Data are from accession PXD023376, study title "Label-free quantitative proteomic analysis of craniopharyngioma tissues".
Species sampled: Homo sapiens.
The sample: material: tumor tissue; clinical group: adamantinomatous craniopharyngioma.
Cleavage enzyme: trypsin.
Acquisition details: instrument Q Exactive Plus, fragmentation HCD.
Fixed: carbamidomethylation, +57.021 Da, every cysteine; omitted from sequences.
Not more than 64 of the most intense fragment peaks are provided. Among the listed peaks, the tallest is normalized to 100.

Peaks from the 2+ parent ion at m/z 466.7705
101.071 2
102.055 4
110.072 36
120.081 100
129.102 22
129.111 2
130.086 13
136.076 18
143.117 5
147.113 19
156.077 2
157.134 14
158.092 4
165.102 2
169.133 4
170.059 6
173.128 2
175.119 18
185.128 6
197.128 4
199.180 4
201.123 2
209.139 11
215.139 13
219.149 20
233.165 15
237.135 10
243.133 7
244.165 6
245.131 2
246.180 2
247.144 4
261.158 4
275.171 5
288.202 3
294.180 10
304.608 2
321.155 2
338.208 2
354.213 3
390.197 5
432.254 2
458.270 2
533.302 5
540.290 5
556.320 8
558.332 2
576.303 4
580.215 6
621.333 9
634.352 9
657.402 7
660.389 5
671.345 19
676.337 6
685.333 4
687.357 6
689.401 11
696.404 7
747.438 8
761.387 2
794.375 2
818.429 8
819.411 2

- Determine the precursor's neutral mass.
  Applying (m/z − 1.00728) × 2 yields 931.526 Da.

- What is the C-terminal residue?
  Lysine (K)

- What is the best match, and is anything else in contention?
  HVVFGFVK
Conf.: 95%

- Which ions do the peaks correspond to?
  120.081 [Imm-F], 110.072 [Imm-H], 129.102 [y1-H2O], 147.113 [y1], 130.086 [y1-NH3], 209.139 [a2], 237.135 [b2], 696.404 [y6], 687.357 [b6], 540.290 [b5], 246.180 [y2]

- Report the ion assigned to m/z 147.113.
  For m/z 147.113, the assignment is y1: the last residue (K), charge 1+.

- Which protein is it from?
  E3 SUMO-protein ligase RanBP2 (RANBP2, P49792), residues 3186 to 3193.